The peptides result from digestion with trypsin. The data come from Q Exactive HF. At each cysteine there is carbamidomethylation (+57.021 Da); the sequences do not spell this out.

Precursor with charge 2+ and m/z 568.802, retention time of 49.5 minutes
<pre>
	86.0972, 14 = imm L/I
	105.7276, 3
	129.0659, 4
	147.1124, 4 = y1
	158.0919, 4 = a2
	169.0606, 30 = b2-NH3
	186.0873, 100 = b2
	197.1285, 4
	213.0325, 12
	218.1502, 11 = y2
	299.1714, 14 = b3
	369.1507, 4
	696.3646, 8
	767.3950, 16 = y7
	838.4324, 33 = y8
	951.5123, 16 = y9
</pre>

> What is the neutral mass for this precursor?
1135.589 Da, which is the difference m/z − 1.00728 multiplied by 2.

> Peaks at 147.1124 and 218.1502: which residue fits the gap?
The distance between the peaks is 71.0378, which fits the residue mass of alanine (A), 71.0371.

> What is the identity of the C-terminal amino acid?
The residue is lysine (K).

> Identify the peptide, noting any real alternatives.
GQIAASDYLAK
Reliability: 99%
Alternatives: none

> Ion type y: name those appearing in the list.
y1, y2, y7, y8 and y9.

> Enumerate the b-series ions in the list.
b2 and b3.

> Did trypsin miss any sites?
There are none.